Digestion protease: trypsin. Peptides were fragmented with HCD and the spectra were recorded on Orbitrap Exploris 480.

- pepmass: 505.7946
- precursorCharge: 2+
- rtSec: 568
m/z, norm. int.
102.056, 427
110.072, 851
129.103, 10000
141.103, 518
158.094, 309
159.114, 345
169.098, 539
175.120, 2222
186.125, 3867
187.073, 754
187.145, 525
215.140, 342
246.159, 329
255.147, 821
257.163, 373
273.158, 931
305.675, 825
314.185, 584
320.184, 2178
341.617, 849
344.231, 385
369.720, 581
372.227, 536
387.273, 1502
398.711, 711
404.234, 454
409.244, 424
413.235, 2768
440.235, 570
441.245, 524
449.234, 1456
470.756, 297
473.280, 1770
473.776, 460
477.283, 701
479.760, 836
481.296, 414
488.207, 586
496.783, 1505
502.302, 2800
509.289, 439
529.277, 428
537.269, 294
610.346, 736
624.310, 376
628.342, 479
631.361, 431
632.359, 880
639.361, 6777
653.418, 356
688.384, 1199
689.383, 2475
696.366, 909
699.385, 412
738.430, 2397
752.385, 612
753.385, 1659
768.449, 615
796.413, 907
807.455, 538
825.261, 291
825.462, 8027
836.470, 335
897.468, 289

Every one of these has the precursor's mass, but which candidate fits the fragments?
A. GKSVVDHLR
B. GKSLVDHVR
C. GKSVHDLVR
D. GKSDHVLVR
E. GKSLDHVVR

C: GKSVHDLVR. Matched fragment ions of the b and y series: 12 for A, 9 for B, 17 for C, 11 for D and 9 for E.

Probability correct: 99%
Assigned peaks: 110.07 -> imm. H; 158.09 -> y1-NH3+; 169.10 -> b2-NH3+; 175.12 -> y1+; 186.13 -> b2+; 255.15 -> b5++; 257.16 -> y2-NH3+; 273.16 -> b3+; 320.18 -> y5++; 344.23 -> a4+; 369.72 -> y6++; 372.23 -> b4+; 387.27 -> y3+; 404.23 -> y7-H2O++; 413.24 -> y7++; 477.28 -> y8++; 496.78 -> p-H2O++; 502.30 -> y4+; 509.29 -> b5+; 624.31 -> b6+; 639.36 -> y5+; 738.43 -> y6+; 807.46 -> y7-H2O+; 825.46 -> y7+; 836.47 -> b8+